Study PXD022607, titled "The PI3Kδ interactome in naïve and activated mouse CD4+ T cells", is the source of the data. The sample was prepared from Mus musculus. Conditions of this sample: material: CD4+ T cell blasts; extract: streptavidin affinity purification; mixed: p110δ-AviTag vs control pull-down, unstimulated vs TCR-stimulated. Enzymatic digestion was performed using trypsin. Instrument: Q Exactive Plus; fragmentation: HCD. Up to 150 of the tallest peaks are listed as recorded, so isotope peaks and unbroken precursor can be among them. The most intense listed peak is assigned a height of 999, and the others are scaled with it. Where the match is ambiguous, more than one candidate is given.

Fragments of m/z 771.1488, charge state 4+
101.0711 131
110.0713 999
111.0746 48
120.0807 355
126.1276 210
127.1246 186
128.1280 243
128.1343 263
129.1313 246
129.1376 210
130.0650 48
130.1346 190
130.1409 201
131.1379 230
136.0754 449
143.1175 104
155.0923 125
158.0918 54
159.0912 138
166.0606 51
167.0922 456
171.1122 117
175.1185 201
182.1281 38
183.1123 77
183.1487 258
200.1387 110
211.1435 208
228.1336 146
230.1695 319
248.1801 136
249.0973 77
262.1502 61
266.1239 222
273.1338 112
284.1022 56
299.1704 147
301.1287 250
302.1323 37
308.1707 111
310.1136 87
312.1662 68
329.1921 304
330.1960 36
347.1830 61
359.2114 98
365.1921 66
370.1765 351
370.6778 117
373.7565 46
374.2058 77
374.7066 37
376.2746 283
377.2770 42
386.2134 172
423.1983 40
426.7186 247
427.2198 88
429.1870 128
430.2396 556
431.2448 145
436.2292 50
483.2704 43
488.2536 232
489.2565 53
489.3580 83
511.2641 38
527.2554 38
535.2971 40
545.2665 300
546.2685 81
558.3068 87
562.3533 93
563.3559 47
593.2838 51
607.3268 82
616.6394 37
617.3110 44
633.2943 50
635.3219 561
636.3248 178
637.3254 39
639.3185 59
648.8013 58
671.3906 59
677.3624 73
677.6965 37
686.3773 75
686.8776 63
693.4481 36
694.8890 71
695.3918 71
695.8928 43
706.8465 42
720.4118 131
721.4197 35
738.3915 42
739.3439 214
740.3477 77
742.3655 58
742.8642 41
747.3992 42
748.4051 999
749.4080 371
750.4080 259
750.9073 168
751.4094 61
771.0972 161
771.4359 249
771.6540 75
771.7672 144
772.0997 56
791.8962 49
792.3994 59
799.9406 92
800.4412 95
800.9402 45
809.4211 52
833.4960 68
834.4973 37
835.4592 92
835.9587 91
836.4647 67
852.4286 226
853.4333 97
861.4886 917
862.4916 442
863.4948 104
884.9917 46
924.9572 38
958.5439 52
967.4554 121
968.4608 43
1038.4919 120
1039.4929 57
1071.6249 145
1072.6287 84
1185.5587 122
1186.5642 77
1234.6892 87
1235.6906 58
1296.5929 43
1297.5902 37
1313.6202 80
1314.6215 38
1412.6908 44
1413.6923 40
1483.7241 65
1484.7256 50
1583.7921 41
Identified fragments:
175.12	y1
329.19	y3
430.24	y4
545.27	y5
273.13	y5²⁺
739.34	y6
370.18	y6²⁺
852.43	y7
426.72	y7²⁺
967.46	y8
1038.49	y9
1185.56	y10
593.28	y10²⁺
1313.62	y11
1412.69	y12
706.85	y12²⁺
1483.72	y13
742.37	y13²⁺
791.90	y14²⁺
616.64	y16³⁺
359.21	b1
488.25	b2
635.32	b3
748.41	b4
861.49	b5
958.54	b6
1071.62	b7
1234.69	b8
686.38	b9²⁺
799.94	b11²⁺
835.46	b12²⁺
884.99	b13²⁺
158.09	y1-NH3
312.17	y3-NH3
527.26	y5-H2O
1296.59	y11-NH3
648.80	y11-NH3²⁺
617.31	b3-H2O
607.33	a3
720.41	a4
833.50	a5
143.12	int(VA-CO)
171.11	int(VA)
183.15	int(IP-CO)
200.14	int(QV-CO)
211.14	int(IP)
228.13	int(QV)
266.12	int(HQ)
299.17	int(QVA)
301.13	int(YH)
308.17	int(LH(+57.02))
310.11	int(H(+57.02)D)
365.19	int(HQV)
374.21	int(PIY)
423.20	int(DLH(+57.02))
429.19	int(YHQ)
436.23	int(HQVA)
511.26	int(PIYH)
639.32	int(PIYHQ)
738.39	int(PIYHQV)
101.07	imm(Q)
110.07	imm(H)
120.08	imm(F)
136.08	imm(Y)
230.17	tag ion
126.13	reporter
127.12	reporter
128.13	reporter
128.13	reporter
129.13	reporter
129.14	reporter
130.13	reporter
130.14	reporter
131.14	reporter
111.07	imm(H)+i
302.13	int(YH)+i
330.20	y3+i
370.68	y6²⁺+i
427.22	y7²⁺+i
431.24	y4+i
489.26	b2+i
546.27	y5+i
636.32	b3+i
637.33	b3+2i
686.88	b9²⁺+i
721.42	a4+i
740.35	y6+i
742.86	y13²⁺+i
749.41	b4+i
750.41	b4+2i
751.41	b4+3i
792.40	y14²⁺+i
800.44	b11²⁺+i
800.94	b11²⁺+2i
834.50	a5+i
835.96	b12²⁺+i
836.46	b12²⁺+2i
853.43	y7+i
862.49	b5+i
863.49	b5+2i
968.46	y8+i
1039.49	y9+i
1072.63	b7+i
1186.56	y10+i
1235.69	b8+i
1297.59	y11-NH3+i
1314.62	y11+i
1413.69	y12+i
1484.73	y13+i
Rank 1: (+229.16)-EEFLIPIYHQVAVQFADLH(+57.02)DTPGR
Certainty: fairly high
Mods: a TMT 6/10/11-plex tag on the N-terminus and carbamidomethylation on H19 | Chemical formula: C139[13C]4H214N35[15N]O40 | Matched intensity: 82% | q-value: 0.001 | Protein's organism: Mus musculus | Residues the ladder does not order: P22-G23